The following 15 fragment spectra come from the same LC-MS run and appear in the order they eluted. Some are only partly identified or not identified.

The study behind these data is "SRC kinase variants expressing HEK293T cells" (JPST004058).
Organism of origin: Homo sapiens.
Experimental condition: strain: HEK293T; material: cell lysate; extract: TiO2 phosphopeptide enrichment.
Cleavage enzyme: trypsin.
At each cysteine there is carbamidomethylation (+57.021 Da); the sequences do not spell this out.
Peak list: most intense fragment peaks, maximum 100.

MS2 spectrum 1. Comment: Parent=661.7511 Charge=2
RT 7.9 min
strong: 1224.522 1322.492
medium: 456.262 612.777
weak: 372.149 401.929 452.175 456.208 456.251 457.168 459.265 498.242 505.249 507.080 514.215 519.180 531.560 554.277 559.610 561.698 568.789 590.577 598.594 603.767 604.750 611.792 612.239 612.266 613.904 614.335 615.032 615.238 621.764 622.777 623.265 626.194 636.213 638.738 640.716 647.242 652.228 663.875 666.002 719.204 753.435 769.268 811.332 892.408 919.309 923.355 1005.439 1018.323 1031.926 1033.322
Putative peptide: Y[Phospho]RNEGS[Phospho]PSPR
Probability correct: 90%
Also possible: none
Modifications: phosphorylation on Y1 and phosphorylation on S6 | Formula: C48H77N17O23P2 | Backbone bonds with an ion: 3 of 9
Labelled peaks:
372.149 → a2
456.262 → y4
623.265 → y5
626.194 → b4-NH3
769.268 → b6-H3PO4
923.355 → y8
1033.322 → b8-H2O
1322.492 → p

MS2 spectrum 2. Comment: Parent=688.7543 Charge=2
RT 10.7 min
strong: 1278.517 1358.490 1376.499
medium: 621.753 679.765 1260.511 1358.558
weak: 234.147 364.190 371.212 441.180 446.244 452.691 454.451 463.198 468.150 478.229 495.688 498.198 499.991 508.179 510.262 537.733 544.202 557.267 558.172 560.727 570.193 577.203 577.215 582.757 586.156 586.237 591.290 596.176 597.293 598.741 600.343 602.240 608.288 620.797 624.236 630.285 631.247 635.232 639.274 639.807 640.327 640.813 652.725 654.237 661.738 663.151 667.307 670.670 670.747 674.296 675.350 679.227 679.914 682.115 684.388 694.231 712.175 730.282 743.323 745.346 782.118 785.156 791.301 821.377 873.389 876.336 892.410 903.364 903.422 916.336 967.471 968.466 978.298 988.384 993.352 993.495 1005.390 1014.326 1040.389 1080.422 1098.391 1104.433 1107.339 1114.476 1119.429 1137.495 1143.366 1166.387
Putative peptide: EGSDHS[Phospho]SSFESK
Probability correct: 55%
Also possible: EGSDHSS[Phospho]SFESK (confidence 30%)
Too few site-determining ions to place the modification firmly.
Labelled peaks, assuming the first:
234.147 → y2
508.179 → b5-H2O
510.262 → y4
597.293 → y5
624.236 → y11(2+)
988.384 → y8
1014.326 → b9
1143.366 → b10

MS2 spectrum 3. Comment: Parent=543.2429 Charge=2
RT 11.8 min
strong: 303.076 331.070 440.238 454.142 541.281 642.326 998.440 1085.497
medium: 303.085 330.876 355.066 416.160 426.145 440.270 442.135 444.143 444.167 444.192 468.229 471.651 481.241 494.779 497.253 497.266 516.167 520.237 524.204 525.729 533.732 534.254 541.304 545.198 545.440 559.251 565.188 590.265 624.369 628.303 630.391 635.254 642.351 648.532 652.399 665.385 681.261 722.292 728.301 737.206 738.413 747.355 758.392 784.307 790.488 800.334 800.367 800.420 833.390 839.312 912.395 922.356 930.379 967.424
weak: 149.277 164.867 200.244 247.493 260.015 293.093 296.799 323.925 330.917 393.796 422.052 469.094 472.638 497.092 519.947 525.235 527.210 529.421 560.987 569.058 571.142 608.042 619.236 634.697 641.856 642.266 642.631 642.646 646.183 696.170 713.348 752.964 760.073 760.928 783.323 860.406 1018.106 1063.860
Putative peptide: SY[Phospho]LTTHQR
Probability correct: 99%
Also possible: none
Modifications: phosphorylation on Y2 | Formula: C43H69N14O17P | Backbone bonds with an ion: 5 of 7
Labelled peaks:
303.076 → a2
331.070 → b2
416.160 → a3
426.145 → b3-H2O
440.238 → y3
444.143 → b3
541.281 → y4
545.198 → b4
642.326 → y5
998.440 → y7

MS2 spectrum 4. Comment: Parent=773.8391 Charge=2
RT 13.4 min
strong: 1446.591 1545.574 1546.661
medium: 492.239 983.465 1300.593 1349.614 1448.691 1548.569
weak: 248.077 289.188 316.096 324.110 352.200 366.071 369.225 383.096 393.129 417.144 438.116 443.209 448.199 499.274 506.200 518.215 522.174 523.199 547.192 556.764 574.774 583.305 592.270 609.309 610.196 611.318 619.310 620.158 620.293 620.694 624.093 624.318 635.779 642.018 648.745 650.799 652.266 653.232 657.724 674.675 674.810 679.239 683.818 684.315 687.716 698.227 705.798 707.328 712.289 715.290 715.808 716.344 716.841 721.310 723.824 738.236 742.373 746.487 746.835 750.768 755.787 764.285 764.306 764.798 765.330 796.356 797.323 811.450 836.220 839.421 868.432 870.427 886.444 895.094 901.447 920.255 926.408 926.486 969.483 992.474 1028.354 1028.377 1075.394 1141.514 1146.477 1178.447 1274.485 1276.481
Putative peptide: AGSS[Phospho]PAQGAQNEPPR
Probability correct: 35%
Also possible: AGS[Phospho]SPAQGAQNEPPR (confidence 20%)
Too few site-determining ions to place the modification firmly.
Labelled peaks, assuming the first:
352.200 → y3-NH3
369.225 → y3
383.096 → b4
679.239 → b7
765.330 → p-NH3(2+)
868.432 → y8
1178.447 → b12
1546.661 → p

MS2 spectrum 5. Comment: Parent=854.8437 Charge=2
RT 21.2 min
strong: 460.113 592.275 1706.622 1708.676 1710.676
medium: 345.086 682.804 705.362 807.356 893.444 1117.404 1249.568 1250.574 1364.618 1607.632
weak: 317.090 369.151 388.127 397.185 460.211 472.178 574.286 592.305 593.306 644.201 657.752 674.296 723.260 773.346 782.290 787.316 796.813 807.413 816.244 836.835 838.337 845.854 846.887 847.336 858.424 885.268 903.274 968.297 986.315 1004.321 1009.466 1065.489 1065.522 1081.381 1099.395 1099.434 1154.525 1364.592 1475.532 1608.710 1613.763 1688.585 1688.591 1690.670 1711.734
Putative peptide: TY[Phospho]DPSGDSTLPTCSK
Probability correct: 99%
Also possible: none
Modifications: phosphorylation on Y2 | Formula: C67H106N17O31PS | Backbone bonds with an ion: 9 of 14
Labelled peaks:
317.090 → a2
345.086 → b2
460.113 → b3
592.275 → y5
644.201 → b5
674.296 → y13-NH3(2+)
682.804 → y13(2+)
705.362 → y6
816.244 → b7
845.854 → p-H2O(2+)
885.268 → b8-H2O
893.444 → y8
903.274 → b8
986.315 → b9-H2O
1004.321 → b9
1065.489 → y10
1099.395 → b10-H2O
1117.404 → b10
1249.568 → y12
1250.574 → y12 isotope
1364.592 → y13
1475.532 → b13
1607.632 → y14
1708.676 → p

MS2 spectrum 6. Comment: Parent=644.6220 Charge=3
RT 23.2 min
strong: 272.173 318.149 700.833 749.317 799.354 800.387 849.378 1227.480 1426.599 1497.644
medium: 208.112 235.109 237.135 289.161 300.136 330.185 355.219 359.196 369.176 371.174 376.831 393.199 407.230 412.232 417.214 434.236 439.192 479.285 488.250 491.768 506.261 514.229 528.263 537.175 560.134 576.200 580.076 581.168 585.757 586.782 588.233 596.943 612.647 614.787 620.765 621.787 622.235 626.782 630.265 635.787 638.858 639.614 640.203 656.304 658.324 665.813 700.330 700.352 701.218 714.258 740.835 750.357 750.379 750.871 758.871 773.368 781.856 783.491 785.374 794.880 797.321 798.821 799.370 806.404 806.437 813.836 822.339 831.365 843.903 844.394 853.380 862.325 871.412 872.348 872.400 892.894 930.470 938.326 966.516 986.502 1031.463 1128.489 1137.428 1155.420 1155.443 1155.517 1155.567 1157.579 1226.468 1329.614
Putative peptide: FSTVAGESGS[Phospho]ADTVRDPR
Probability correct: 55%
Also possible: FSTVAGESGSADT[Phospho]VRDPR (confidence 30%); FSTVAGES[Phospho]GSADTVRDPR (confidence 10%)
Too few site-determining ions to place the modification firmly.
Labelled peaks, assuming the first:
235.109 → b2
272.173 → y2
318.149 → b3-H2O
359.196 → internal STVA
417.214 → b4-H2O
488.250 → b5-H2O
506.261 → b5
528.263 → y10-H3PO4(2+)
620.765 → y11(2+)
700.330 → y14-H3PO4(2+)
749.317 → y14(2+)
781.856 → b16-H3PO4(2+)
800.387 → y16-H3PO4(2+)
822.339 → b16-NH3(2+)
843.903 → y17-H3PO4(2+)
849.378 → y16(2+)
892.894 → y17(2+)
1426.599 → y13
1497.644 → y14

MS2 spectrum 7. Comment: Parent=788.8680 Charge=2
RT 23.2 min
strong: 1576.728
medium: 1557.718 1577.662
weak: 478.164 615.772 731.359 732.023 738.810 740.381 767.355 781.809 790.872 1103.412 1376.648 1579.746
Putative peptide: AEGTTY[Phospho]RDELLTK
Probability correct: 50%
Also possible: none
Labelled peaks:
1103.412 → b9
1376.648 → y11
1576.728 → p

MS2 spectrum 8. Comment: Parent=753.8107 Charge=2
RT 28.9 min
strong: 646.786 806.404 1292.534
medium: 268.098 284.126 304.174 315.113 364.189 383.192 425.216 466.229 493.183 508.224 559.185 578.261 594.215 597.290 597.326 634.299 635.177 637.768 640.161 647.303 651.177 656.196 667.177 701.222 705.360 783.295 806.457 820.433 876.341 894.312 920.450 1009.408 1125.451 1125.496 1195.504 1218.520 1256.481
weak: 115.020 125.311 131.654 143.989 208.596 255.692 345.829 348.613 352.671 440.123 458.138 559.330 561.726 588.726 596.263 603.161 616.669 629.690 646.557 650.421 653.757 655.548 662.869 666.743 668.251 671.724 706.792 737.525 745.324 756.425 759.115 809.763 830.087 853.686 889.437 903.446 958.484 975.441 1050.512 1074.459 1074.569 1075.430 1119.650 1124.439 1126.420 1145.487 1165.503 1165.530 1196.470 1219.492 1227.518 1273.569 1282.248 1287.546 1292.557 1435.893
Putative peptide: Y[Phospho]VDENPLYEER
Probability correct: 90%
Also possible: none
Modifications: phosphorylation on Y1 | Formula: C63H92N15O26P | Backbone bonds with an ion: 4 of 10
Labelled peaks:
315.113 → a2
440.123 → b3-H2O
458.138 → b3
578.261 → y4-H2O
596.263 → y4
701.222 → b5
806.404 → y6
920.450 → y7

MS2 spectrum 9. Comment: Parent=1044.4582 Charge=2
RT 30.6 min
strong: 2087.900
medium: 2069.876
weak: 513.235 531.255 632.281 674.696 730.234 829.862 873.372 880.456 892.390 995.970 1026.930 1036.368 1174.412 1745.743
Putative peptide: NLDSTTVAIHDEEIY[Phospho]CK
Probability correct: 90%
Also possible: none
Modifications: phosphorylation on Y15 | Formula: C85H135N22O35PS | Backbone bonds with an ion: 4 of 16
Labelled peaks:
513.235 → b5-H2O
632.281 → b6
829.862 → y13(2+)
873.372 → y14(2+)
1036.368 → y7
1745.743 → y14
2087.900 → p

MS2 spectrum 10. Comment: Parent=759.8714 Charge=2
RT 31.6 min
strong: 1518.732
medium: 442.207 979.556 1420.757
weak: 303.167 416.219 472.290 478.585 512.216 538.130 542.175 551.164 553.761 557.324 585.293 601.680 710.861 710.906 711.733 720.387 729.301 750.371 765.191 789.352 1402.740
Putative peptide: RSES[Phospho]PPAELPSLR
Probability correct: 50%
Also possible: RS[Phospho]ESPPAELPSLR (confidence 5%)
Too few site-determining ions to place the modification firmly.
Labelled peaks, assuming the first:
442.207 → b4-H3PO4
472.290 → y4
979.556 → y9
1518.732 → p

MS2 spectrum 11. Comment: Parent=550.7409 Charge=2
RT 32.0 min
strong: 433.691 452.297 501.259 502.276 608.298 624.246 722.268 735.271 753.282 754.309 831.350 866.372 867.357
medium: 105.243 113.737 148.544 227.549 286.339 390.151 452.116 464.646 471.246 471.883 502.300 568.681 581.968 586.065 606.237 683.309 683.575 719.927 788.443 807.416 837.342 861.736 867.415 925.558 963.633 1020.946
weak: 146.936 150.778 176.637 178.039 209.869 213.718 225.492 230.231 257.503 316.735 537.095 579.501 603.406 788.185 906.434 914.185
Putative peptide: AYLESFY[Phospho]K
Probability correct: 75%
Also possible: none
Labelled peaks:
433.691 → y6(2+)
606.237 → y4-H2O
624.246 → y4
735.271 → y5-H2O
753.282 → y5
866.372 → y6

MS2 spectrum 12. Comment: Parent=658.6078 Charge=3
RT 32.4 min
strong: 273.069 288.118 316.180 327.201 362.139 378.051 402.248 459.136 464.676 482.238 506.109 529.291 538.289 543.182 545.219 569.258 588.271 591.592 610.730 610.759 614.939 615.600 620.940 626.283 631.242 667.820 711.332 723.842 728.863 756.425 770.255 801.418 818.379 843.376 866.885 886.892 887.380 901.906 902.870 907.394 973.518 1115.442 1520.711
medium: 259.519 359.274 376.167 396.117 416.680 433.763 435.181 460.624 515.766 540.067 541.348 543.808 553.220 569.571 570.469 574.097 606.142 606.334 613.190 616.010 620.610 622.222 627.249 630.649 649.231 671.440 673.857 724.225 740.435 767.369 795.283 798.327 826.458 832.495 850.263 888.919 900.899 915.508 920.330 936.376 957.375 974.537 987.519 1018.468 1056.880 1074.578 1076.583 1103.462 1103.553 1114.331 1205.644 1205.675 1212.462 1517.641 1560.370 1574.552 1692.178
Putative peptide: NGS[Phospho]DGEEMTFSSLHQVR
Probability correct: 90%
Also possible: none
Modifications: phosphorylation on S3 | Formula: C77H121N24O33PS | Backbone bonds with an ion: 7 of 16
Labelled peaks:
402.248 → y3
667.820 → y11(2+)
723.842 → y12-NH3(2+)
818.379 → y14(2+)
826.458 → y7
973.518 → y8
1074.578 → y9
1520.711 → y13

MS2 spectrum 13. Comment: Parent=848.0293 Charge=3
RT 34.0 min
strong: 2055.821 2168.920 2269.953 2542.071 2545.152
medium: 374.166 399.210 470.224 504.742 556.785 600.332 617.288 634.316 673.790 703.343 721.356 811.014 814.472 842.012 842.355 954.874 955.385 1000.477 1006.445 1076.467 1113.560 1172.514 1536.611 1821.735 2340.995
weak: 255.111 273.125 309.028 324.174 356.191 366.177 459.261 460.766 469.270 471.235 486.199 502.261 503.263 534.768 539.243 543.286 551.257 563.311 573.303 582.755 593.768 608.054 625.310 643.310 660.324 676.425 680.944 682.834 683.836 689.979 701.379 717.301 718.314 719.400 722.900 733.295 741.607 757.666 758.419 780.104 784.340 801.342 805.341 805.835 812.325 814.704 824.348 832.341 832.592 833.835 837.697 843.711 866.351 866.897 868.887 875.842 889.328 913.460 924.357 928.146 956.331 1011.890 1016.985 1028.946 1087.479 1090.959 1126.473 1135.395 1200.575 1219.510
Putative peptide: NSATLFSASDY[Phospho]EVAPPEY[Phospho]HRK
Probability correct: 99%
Also possible: none
Modifications: phosphorylation on Y11 and phosphorylation on Y18 | Formula: C106H158N28O41P2 | Backbone bonds with an ion: 10 of 20
Labelled peaks:
255.111 → b3-H2O
273.125 → b3
374.166 → b4
470.224 → b5-NH3
539.243 → y8(2+)
617.288 → b6-NH3
634.316 → b6
703.343 → b7-H2O
721.356 → b7
832.341 → y12(2+)
842.012 → p-H2O(3+)
842.355 → p-NH3(3+)
875.842 → y13(2+)
954.874 → y15(2+)
1006.445 → y7
1126.473 → y18-H2O(2+)
1536.611 → b14
1821.735 → y14
2055.821 → y16
2168.920 → y17
2269.953 → y18
2340.995 → y19
2542.071 → p

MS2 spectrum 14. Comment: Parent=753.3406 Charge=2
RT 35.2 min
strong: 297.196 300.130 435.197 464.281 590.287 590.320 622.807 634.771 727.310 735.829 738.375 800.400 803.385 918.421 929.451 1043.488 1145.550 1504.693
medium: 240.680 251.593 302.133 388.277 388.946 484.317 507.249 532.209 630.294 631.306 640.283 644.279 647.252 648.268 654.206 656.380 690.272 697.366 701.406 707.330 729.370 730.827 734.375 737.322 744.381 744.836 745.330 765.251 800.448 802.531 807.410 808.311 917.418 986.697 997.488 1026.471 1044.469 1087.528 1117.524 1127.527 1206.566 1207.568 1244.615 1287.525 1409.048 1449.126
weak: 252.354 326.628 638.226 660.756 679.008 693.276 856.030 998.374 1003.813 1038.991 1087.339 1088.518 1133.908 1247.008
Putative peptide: ANNYNEAVY[Phospho]LVR
Probability correct: 90%
Also possible: none
Modifications: phosphorylation on Y9 | Formula: C63H97N18O23P | Backbone bonds with an ion: 6 of 11
Labelled peaks:
300.130 → b3
630.294 → y4
729.370 → y5
744.836 → p-NH3(2+)
800.400 → y6
929.451 → y7
1026.471 → y8-NH3
1043.488 → y8
1206.566 → y9
1207.568 → y9 isotope

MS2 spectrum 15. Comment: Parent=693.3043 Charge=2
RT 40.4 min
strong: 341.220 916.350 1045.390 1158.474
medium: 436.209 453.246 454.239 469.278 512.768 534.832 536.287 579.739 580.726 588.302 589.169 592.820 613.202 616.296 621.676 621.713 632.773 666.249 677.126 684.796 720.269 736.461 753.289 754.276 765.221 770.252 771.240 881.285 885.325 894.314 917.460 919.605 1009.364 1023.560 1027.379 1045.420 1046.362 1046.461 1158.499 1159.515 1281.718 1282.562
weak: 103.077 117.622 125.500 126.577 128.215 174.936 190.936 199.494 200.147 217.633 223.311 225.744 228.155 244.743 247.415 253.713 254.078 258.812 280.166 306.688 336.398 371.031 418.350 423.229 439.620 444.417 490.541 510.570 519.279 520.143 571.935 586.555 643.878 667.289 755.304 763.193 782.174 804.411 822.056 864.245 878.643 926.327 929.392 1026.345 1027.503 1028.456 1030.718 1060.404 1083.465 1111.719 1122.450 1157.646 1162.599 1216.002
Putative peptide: NLLEYSY[Phospho]FEK
Probability correct: 99%
Also possible: none
Modifications: phosphorylation on Y7 | Formula: C62H89N12O22P | Backbone bonds with an ion: 6 of 9
Labelled peaks:
341.220 → b3
423.229 → y3
519.279 → internal LLEY
579.739 → y8(2+)
616.296 → b5-NH3
666.249 → y4
684.796 → p-NH3(2+)
753.289 → y5
916.350 → y6
1027.379 → y7-H2O
1045.390 → y7
1158.474 → y8